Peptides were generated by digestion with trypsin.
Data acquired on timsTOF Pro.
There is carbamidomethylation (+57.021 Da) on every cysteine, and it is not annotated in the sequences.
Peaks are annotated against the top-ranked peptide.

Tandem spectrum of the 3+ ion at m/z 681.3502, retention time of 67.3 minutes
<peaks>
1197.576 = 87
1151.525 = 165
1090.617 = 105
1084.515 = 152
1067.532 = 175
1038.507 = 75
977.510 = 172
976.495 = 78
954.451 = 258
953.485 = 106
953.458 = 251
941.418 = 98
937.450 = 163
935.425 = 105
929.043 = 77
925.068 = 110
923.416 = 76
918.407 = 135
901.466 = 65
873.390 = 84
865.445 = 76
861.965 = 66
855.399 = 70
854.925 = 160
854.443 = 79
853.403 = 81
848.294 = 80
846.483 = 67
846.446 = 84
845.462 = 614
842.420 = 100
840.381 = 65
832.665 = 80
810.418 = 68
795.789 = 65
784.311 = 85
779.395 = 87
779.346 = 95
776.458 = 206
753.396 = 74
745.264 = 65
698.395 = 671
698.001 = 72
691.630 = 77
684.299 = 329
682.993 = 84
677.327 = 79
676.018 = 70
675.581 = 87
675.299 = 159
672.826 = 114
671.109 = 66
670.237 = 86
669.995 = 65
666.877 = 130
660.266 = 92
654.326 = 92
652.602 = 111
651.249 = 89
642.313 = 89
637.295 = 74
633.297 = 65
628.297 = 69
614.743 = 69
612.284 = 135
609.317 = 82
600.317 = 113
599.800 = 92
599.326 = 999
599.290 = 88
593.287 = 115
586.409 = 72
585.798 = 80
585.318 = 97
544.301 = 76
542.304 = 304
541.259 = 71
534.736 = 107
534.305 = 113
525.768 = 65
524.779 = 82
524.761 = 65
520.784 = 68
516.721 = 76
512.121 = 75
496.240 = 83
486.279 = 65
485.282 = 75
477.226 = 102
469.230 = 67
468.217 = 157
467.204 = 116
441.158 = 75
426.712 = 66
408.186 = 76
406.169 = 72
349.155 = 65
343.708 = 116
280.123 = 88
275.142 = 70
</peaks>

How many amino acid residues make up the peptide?
It contains 18 residues.

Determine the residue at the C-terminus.
Residue: arginine (R).

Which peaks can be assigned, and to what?
485.282 y4+
542.304 y5+ +G
599.326 y6+ +G
698.395 y7+ +V
845.462 y8+ +F
976.495 y9+ +M
496.240 b4+
953.458 b8+
477.226 b8++
1197.576 b10+ +IM
599.290 b10++
672.826 b11++ +F
468.217 b8-H2O++
524.761 b9-H2O++

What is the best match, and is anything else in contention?
LMHNDQLTIMFVGGPNVR (near certain)